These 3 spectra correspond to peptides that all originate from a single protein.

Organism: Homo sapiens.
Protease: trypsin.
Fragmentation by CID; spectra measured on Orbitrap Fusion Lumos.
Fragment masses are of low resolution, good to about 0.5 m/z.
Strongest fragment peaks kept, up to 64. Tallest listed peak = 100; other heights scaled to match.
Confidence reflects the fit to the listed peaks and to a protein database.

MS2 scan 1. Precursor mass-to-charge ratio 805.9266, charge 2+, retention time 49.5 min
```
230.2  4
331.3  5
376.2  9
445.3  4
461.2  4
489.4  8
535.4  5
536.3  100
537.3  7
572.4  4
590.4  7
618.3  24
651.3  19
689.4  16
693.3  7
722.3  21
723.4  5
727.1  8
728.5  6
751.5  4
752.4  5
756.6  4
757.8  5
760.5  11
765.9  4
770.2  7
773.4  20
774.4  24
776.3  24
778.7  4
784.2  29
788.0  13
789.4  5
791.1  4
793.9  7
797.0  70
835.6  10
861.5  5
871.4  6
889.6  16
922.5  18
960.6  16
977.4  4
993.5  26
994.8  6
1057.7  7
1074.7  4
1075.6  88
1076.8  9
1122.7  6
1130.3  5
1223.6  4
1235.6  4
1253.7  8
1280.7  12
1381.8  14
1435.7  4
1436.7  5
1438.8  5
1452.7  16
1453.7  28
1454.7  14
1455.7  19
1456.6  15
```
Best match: (tmt)-TGTEASLADC(cam)K(tmt) 0.99
Matched peaks:
331.3  b1
376.2  y1
461.2  a3
489.4  b3
536.3  y2
537.3  y2 isotope
590.4  a4
618.3  b4
651.3  y3
689.4  b5
722.3  y4
723.4  y4 isotope
776.3  b6
797.0  prec-H2O++
835.6  y5
861.5  a7
871.4  b7-H2O
889.6  b7
922.5  y6
960.6  b8
993.5  y7
1057.7  b9-H2O
1075.6  b9
1076.8  b9 isotope
1122.7  y8
1223.6  y9
1235.6  b10
1280.7  y10

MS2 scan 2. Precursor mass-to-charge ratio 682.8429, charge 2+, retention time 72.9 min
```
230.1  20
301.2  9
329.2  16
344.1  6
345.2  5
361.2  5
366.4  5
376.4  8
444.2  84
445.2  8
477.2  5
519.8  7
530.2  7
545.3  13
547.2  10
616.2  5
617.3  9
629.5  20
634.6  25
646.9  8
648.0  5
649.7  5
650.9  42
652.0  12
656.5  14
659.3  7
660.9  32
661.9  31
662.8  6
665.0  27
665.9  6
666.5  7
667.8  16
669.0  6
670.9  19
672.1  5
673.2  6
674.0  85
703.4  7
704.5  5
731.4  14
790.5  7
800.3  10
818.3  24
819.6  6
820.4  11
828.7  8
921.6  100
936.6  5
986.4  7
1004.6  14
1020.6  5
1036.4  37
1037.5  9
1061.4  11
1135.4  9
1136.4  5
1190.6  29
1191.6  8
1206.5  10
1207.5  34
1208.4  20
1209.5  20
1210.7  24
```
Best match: (tmt)-VDTWSWGER 0.99
Matched peaks:
301.2  a1
329.2  b1
344.1  y3-NH3
361.2  y3
444.2  b2
445.2  b2 isotope
530.2  y4-NH3
545.3  b3
547.2  y4
616.2  y5-H2O
617.3  y5-NH3
674.0  prec-H2O++
703.4  a4
731.4  b4
800.3  b5-H2O
818.3  b5
820.4  y6
921.6  y7
1004.6  b6
1036.4  y8
1037.5  y8 isotope
1061.4  b7
1190.6  b8
1191.6  b8 isotope

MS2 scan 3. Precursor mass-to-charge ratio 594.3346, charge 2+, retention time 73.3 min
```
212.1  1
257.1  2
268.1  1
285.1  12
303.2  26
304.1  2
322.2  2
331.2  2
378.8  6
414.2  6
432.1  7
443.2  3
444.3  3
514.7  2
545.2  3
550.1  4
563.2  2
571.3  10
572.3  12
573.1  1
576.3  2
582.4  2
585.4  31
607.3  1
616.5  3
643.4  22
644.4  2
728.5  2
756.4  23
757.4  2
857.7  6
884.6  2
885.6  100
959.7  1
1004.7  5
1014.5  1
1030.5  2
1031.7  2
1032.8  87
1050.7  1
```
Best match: (tmt)-TLQALEFH 0.99
Matched peaks:
285.1  y2-H2O
303.2  y2 or a1
414.2  y3-H2O
432.1  y3
444.3  b2
545.2  y4
572.3  b3
573.1  b3 isotope
585.4  prec-H2O++
616.5  y5
643.4  b4
644.4  b4 isotope
756.4  b5
757.4  b5 isotope
885.6  b6
1004.7  a7
1032.8  b7

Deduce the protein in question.
Galectin-3-binding protein (LGALS3BP, Q08380).

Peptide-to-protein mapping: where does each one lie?
TGTEASLADCK (94-104), VDTWSWGER (325-333), TLQALEFH (377-384).

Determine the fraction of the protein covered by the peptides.
covered=28; length=585 residues; coverage=5%